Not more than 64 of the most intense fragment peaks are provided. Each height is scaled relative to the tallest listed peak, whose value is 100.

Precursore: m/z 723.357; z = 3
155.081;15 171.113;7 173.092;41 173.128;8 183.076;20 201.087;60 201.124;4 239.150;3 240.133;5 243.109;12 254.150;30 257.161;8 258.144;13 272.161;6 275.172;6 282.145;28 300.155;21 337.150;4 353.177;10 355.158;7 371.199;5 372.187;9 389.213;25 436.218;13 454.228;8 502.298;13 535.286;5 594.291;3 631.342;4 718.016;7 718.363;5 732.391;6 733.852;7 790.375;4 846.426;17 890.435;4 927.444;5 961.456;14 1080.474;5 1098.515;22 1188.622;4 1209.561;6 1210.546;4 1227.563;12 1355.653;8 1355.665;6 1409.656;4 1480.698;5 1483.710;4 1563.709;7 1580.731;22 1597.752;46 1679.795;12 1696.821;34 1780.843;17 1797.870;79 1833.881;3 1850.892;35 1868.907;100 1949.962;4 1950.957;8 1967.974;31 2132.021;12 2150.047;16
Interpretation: EAVATVNQKEHDNTEINQK, 99%
Monoisotopic mass: 2167.0505 Da
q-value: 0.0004
Protein's organism: Nematostella vectensis
Residues whose order the peaks leave open: E1-A2, Q18-K19
Ions assigned: 171.113 is int(AV) | 173.092 is a2 | 173.128 is int(TV-CO) | 183.076 is b2-H2O | 201.087 is b2 | 201.124 is int(TV) | 243.109 is int(NQ) | 257.161 is y2-H2O | 258.144 is y2-NH3 | 272.161 is a3 | 275.172 is y2 | 282.145 is b3-H2O | 300.155 is b3 | 353.177 is b4-H2O | 372.187 is y3-NH3 | 389.213 is y3 | 454.228 is b5-H2O | 502.298 is y4 | 631.342 is y5 | 732.391 is y6 | 733.852 is y12-NH3++ | 790.375 is y13-H2O++ | 846.426 is y7 | 890.435 is b16++ | 961.456 is y8 | 1098.515 is y9 | 1227.563 is y10 | 1355.653 is y11 | 1483.710 is y12 | 1580.731 is y13-NH3 | 1597.752 is y13 | 1679.795 is y14-NH3 | 1696.821 is y14 | 1780.843 is y15-NH3 | 1797.870 is y15 | 1850.892 is y16-H2O | 1868.907 is y16 | 1949.962 is y17-H2O | 1950.957 is y17-NH3 | 1967.974 is y17

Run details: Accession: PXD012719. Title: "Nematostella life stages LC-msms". Sample from Nematostella vectensis. The proteins underwent trypsin digestion. The peptides were measured on Q Exactive. The peak lists were processed by MaxQuant, which moves fragments of known charge to their 1+ m/z.